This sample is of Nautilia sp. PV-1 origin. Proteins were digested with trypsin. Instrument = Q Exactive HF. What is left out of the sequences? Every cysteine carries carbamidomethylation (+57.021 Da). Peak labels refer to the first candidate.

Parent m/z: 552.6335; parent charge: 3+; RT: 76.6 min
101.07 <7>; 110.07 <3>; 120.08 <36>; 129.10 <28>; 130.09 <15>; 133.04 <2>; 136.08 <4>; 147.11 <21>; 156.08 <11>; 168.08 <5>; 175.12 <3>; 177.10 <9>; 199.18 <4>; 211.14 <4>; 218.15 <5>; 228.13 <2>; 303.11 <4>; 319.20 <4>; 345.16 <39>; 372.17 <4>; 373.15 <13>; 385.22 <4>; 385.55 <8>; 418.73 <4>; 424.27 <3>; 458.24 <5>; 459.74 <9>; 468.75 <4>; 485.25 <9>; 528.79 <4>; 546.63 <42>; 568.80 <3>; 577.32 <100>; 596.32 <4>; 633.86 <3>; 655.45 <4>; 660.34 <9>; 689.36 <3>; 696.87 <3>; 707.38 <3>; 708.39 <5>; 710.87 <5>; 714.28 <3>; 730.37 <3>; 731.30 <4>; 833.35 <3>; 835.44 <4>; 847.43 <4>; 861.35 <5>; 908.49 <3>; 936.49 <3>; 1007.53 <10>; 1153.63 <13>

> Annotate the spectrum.
147.11 y1+ +K, 218.15 y2+ +A, 319.20 y3+ +T, 730.37 y7+, 528.79 y10++ +GIR, 1153.63 y11+ +P, 577.32 y11++, 633.86 y12++ +I, 129.10 y1-H2O+, 130.09 y1-NH3+, 568.80 y11-NH3++, 168.08 b2-H2O+, 372.17 b4-H2O+, 373.15 b4-NH3+, 485.25 b5-H2O+, 596.32 b12-H2O++, 660.34 b13-H2O++, 710.87 b14-H2O++, 101.07 a1+, 546.63 parent-H2O+++, 211.14 int IP, 424.27 int PGIR, 120.08 F immonium

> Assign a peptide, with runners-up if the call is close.
QGGFIPGIRPGEQTAK - near certain

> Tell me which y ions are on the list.
y1, y2, y3, y7, y10, y11 and y12.

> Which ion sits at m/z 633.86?
The peak at m/z 633.86 comes from y12++, that is, the last 12 residues (IPGIRPGEQTAK), charge 2+.